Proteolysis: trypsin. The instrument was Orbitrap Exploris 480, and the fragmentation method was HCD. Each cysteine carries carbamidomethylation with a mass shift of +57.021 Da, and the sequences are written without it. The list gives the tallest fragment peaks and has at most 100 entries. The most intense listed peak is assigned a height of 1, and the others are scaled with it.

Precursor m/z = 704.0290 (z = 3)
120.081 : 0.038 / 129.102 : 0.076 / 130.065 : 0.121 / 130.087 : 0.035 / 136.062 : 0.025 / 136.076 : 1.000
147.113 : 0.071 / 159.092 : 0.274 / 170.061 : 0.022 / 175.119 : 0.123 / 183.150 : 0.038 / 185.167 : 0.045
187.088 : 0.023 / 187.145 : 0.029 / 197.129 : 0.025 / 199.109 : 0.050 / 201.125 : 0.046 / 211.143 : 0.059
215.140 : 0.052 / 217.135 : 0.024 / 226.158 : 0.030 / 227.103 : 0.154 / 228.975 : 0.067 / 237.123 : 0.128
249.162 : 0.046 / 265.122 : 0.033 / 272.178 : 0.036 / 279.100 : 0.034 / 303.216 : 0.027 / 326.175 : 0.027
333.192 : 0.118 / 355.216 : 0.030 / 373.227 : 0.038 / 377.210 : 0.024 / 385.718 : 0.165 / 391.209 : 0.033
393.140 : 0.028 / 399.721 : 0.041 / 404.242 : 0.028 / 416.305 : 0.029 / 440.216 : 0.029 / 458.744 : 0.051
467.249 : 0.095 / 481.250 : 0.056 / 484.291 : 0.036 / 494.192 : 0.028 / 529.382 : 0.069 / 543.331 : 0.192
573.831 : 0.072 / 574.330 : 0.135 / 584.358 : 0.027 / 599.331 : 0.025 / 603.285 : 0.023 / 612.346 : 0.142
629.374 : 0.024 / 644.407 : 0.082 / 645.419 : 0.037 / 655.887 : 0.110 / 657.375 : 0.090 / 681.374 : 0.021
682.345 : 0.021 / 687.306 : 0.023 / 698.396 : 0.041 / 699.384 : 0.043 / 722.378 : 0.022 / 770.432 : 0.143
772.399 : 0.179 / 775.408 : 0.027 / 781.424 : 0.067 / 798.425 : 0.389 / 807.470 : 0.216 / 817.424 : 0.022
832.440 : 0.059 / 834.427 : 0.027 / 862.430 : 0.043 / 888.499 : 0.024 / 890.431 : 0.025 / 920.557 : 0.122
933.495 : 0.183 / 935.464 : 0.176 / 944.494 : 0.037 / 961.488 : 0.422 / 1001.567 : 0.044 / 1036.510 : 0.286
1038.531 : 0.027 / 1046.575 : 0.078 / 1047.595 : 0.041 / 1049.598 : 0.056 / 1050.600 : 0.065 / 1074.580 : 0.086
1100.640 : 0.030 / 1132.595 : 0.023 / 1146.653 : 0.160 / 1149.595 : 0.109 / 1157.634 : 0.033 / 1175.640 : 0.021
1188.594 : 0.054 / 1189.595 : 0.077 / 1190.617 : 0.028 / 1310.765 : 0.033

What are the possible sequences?
VIRDQWYITYDNPLWK (prob. 99%)

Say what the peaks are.
129.10: y1-H2O+
130.09: y1-NH3+
136.08: immonium Y
147.11: y1+
159.09: immonium W
183.15: int. PL-CO
185.17: a2+
187.15: int. IT-CO
197.13: int. IT-H2O
211.14: int. PL
215.14: int. IT
279.10: int. YD
333.19: y2+
391.21: b6-NH3++
393.14: int. YDN
399.72: b6++
440.22: int. DNPL
481.25: b7++
484.29: b4+
494.19: int. TYDN
543.33: y4+
612.35: b5+
657.38: y5+
770.43: a6+
772.40: y6+
798.43: b6+
933.50: a7+
935.46: y7+
961.49: b7+
1036.51: y8+
1046.58: a8+
1074.58: b8+
1149.60: y9+

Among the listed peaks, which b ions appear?
b4, b5, b6, b7 and b8.

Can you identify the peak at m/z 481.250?
The annotation at m/z 481.250 is b7++, which stands for the first 7 residues (VIRDQWY), charge 2+.

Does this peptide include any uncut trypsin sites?
Total missed: 1 (after R3).